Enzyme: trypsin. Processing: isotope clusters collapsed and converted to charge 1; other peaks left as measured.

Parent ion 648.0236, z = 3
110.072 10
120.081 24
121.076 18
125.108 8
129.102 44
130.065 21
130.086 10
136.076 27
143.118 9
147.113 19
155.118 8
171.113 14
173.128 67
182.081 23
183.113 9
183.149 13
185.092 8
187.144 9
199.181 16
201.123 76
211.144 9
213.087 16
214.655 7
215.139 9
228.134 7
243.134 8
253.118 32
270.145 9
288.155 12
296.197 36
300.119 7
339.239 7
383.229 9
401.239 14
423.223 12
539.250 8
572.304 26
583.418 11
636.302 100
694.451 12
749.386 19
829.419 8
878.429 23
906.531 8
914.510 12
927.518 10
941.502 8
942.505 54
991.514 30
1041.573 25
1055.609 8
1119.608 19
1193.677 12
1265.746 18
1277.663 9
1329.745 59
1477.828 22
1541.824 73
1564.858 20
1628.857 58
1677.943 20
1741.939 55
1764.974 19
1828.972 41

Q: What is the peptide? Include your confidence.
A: LSLSPDPIKIELPSGTM[Oxidation]K
P(correct): 0.99

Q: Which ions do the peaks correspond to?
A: 147.11 = y1; 539.25 = y5; 636.30 = y6; 749.39 = y7; 878.43 = y8; 991.51 = y9; 1119.61 = y10; 1329.75 = y12; 1541.82 = y14; 1628.86 = y15; 1741.94 = y16; 1828.97 = y17; 201.12 = b2; 401.24 = b4; 1193.68 = b11; 129.10 = y1-H2O; 130.09 = y1-NH3; 572.30 = y6-CH4SO; 927.52 = y9-CH4SO; 1055.61 = y10-CH4SO; 1265.75 = y12-CH4SO; 1477.83 = y14-CH4SO; 1564.86 = y15-CH4SO; 1677.94 = y16-CH4SO; 1764.97 = y17-CH4SO; 183.11 = b2-H2O; 296.20 = b3-H2O; 383.23 = b4-H2O; 173.13 = a2; 183.15 = int(PI-CO); 185.09 = int(SP); 211.14 = int(PI); 213.09 = int(PD); 215.14 = int(IE-CO); 243.13 = int(IE); 270.15 = int(SLS-H2O); 288.16 = int(SLS); 300.12 = int(SPD); 339.24 = int(PIK); 423.22 = int(PDPI); 694.45 = int(PIKIEL)

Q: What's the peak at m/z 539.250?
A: The ion y5 gives the peak at m/z 539.250; it corresponds to the last 5 residues (SGTMK), charge 1+.